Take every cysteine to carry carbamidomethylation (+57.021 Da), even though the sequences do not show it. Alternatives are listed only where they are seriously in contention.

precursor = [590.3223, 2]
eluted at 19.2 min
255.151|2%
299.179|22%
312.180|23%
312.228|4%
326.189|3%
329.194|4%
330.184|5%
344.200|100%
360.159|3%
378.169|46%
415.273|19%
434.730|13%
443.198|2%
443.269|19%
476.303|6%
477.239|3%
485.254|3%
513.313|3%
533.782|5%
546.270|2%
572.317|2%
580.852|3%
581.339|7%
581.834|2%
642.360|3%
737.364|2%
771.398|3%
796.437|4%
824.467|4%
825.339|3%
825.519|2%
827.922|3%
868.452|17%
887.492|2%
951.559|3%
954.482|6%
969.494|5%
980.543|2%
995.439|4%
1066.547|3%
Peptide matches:
1) IPTPEEALPGR: 99%
PTMs: none
Mass error: +0.4 ppm
Backbone bonds with an ion: 7 of 10
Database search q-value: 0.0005
Source protein: Peptide methionine sulfoxide reductase MsrA (msrA, Q1CWQ0)
Organism: Myxococcus xanthus
Peak annotations: y(3) at 329.194, y(5) at 513.313, y(6) at 642.360, y(7) at 771.398, y(8) at 868.452, y(8)²⁺ at 434.730, y(9) at 969.494, y(9)²⁺ at 485.254, y(10) at 1066.547, y(10)²⁺ at 533.782

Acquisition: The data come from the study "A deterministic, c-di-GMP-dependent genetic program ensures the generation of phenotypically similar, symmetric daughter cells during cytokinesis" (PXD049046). The biological source of the sample is Myxococcus xanthus. Experimental condition: material: cells; treatment: biotin 100 µM and cephalexin 35 µg/ml; time: 4 h; medium: 1% CTT liquid medium; extract: streptavidin enrichment of biotinylated proteins, on-bead tryptic digest. Digest: trypsin. Spectra from Orbitrap Exploris 480, fragmentation method HCD.